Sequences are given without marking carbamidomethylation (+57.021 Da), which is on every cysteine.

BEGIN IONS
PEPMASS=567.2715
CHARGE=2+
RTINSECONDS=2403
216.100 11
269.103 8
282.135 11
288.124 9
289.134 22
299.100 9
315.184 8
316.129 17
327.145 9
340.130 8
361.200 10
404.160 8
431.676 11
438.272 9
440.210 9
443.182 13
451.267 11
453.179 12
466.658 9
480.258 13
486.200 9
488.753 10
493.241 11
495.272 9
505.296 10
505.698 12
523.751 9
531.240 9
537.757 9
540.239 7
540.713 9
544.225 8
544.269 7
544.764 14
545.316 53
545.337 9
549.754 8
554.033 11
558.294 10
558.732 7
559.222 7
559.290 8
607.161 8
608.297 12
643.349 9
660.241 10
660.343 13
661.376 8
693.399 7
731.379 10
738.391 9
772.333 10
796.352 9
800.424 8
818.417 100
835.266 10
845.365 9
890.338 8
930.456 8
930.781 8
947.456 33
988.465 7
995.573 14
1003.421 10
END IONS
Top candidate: WESADAIWR
ID confidence: very strong, 99%
Formula: C52H72N14O15; Theoretical neutral mass: 1132.5302 Da; Mass error: -1.5 ppm; Bonds covered: 6 of 8; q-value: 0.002; Precursor neutral mass: 1132.528 Da; Peptide ends: one end was not made by the enzyme; Residues whose order the peaks leave open: A6-I7, W8-R9
Marked peaks:
| m/z | ion |
|---|---|
| 818.417 | y7 |
| 545.316 | y4 |
| 947.456 | y8 |
| 316.129 | b2 |
| 660.343 | y5 |
| 361.200 | y2 |
| 731.379 | y6 |

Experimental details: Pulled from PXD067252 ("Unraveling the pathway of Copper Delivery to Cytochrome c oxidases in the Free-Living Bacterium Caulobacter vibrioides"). The sample was obtained from Caulobacter vibrioides NA1000. The sample: strain: NA1000; material: whole cells. Peptides were produced with trypsin as the protease. For these measurements the instrument was timsTOF Pro.